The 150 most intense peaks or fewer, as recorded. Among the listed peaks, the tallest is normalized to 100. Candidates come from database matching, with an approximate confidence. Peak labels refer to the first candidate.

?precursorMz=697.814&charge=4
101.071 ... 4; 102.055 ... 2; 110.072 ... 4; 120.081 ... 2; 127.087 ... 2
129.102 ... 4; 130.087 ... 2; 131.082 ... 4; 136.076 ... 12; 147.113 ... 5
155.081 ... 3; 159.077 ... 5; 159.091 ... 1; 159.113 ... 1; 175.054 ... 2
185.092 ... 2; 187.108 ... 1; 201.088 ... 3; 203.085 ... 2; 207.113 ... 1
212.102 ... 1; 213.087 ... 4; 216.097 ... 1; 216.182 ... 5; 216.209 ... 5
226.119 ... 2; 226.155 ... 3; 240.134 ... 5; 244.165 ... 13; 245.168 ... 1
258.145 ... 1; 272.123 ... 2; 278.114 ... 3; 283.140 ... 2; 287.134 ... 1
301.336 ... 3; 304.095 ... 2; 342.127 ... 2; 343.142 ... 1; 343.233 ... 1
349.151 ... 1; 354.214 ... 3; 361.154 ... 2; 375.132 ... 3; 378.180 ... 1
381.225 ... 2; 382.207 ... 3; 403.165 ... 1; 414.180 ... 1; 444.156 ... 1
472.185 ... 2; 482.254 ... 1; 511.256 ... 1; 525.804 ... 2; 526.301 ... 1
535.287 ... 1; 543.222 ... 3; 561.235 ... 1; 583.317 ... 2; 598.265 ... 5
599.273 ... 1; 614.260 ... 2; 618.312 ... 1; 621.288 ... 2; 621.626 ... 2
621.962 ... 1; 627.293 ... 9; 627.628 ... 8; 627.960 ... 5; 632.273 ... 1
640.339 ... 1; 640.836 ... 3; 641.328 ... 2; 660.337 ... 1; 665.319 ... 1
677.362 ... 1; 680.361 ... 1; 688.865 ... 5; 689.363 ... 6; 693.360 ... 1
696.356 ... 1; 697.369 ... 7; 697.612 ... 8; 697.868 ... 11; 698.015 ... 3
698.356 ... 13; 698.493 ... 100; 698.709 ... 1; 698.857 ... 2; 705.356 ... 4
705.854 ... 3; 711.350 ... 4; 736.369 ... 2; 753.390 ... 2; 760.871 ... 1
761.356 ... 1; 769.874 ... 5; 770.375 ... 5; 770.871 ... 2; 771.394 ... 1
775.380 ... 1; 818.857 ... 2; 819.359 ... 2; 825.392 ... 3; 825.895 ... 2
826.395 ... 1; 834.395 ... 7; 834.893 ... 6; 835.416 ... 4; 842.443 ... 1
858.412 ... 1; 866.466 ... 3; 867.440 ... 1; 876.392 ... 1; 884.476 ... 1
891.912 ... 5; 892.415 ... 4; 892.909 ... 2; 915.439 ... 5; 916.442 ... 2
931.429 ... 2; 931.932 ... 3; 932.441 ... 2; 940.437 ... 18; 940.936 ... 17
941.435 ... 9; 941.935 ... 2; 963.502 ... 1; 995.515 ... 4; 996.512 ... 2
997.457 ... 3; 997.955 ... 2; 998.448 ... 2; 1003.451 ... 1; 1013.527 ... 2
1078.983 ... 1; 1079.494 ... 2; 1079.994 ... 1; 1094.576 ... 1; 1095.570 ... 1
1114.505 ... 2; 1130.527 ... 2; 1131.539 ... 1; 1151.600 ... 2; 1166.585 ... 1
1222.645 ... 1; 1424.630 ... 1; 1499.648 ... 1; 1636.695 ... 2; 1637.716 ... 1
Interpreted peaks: y1 +K = 147.113 | y2 +P = 244.165 | y3 +H = 381.225 | y9^2+ = 525.804 | y10^2+ +D = 583.317 | y11^2+ +D = 640.836 | y12^2+ +E = 705.356 | y13^2+ +E = 769.874 | y14^2+ +E = 834.395 | y15^2+ +D = 891.912 | y16^2+ +P = 940.437 | y16^3+ = 627.293 | y17^2+ +N = 997.457 | y18^2+ +Y = 1078.983 | y19^2+ +A = 1114.505 | b2 +AS = 159.077 | b3 +V = 258.145 | b4 +C = 361.154 | b6 +AE = 561.235 | b7 +A = 632.273 | y1-18 = 129.102 | y1-17 = 130.087 | y2-18 = 226.155 | y13-18^2+ = 760.871 | y13-17^2+ = 761.356 | y14-18^2+ = 825.392 | y16-18^2+ = 931.429 | b3-18 = 240.134 | b4-18 = 343.142 | b5-18 = 414.180 | b6-18 = 543.222 | b7-18 = 614.260 | a2 = 131.082 | internal SV-28 = 159.113 | internal CA = 175.054 | internal PD-28 = 185.092 | internal SV = 187.108 | internal AE = 201.088 | internal VC = 203.085 | internal NP = 212.102 | internal PD = 213.087 | internal AEA = 272.123 | internal YN = 278.114 | internal CAE = 304.095 | internal PDE = 342.127 | internal AYN = 349.151 | internal CAEA = 375.132 | internal VCAE = 403.165 | imm E = 102.055 | imm H = 110.072 | imm Y = 136.076 | y2 13C = 245.168 | y9^2+ 13C = 526.301 | y16^3+ 13C = 627.628 | y16^3+ 13C2 = 627.960 | y12^2+ 13C = 705.854 | y13^2+ 13C = 770.375 | y13^2+ 13C2 = 770.871 | y14-18^2+ 13C = 825.895 | y14-18^2+ 13C2 = 826.395 | y14^2+ 13C = 834.893 | y15^2+ 13C = 892.415 | y15^2+ 13C2 = 892.909 | y16-18^2+ 13C = 931.932 | y16-18^2+ 13C2 = 932.441 | y16^2+ 13C = 940.936 | y16^2+ 13C2 = 941.435 | y16^2+ 13C3 = 941.935 | y17^2+ 13C = 997.955
Proposed sequence: ASVCAEAYNPDEEEDDAESRIIHPK [99%]
Modified residues: none
Matched intensity: 46%
Cleavages seen: 17 of 24

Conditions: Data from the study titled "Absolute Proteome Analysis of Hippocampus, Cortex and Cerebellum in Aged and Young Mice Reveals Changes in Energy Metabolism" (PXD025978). organism=Mus musculus. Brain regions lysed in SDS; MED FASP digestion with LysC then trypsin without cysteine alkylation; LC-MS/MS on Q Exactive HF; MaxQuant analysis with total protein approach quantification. Recorded for this sample: strain: C57BL/10J; extract: SDS lysate, MED FASP LysC and trypsin digest. Digestion of the proteins employed trypsin. Instrument and fragmentation method: Q Exactive HF, HCD.